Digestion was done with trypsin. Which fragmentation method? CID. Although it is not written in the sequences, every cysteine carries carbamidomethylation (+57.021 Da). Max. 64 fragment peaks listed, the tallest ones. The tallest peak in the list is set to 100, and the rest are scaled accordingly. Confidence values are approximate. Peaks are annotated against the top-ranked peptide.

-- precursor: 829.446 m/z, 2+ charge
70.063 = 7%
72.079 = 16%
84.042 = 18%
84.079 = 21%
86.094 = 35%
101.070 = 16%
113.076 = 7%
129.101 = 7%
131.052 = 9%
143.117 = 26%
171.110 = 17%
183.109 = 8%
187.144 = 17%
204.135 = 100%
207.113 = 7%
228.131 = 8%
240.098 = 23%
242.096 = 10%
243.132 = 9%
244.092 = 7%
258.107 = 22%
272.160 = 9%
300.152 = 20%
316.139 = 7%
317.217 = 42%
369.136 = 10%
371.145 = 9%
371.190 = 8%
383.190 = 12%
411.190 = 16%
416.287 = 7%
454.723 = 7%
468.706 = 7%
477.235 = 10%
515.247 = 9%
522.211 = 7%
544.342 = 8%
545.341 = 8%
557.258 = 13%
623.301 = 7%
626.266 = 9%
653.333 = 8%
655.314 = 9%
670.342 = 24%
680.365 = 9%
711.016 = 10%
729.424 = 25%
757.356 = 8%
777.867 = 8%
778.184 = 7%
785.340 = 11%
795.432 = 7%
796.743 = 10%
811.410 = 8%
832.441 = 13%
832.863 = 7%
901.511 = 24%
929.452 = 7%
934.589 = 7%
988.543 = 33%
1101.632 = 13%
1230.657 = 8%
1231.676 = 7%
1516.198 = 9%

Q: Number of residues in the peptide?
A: The peptide is 16 residues long.

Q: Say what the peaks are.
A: 204.135: y2 +GK, 317.217: y3 +L, 416.287: y4 +V, 544.342: y5 +Q, 729.424: y7 +GQ, 901.511: y9 +AT, 988.543: y10 +S, 1101.632: y11 +L, 1230.657: y12 +E, 171.110: b2 +GL, 300.152: b3 +E, 557.258: b5 +QE, 670.342: b6 +L, 929.452: b9 +SAT, 129.101: y1-H2O, 411.190: b4-NH3, 143.117: a2, 272.160: a3, 240.098: int EQ-H2O, 243.132: int LE, 258.107: int EQ, 371.190: int LEQ, 72.079: immonium V, 84.079: immonium K-NH3, 86.094: immonium L/I, 101.070: immonium Q

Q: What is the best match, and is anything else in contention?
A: GLEQELSATGQQVLGK
Confidence: very strong, 99%

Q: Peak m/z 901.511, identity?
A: Peak m/z 901.511 -> y9: the last 9 residues (ATGQQVLGK), charge 1+.

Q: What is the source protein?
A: Small integral membrane protein 22 (A0A8D1M3Y9), residues 75 to 90 (not unique: other genes encoding it, 1).

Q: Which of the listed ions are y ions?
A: y2, y3, y4, y5, y7, y9, y10, y11 and y12.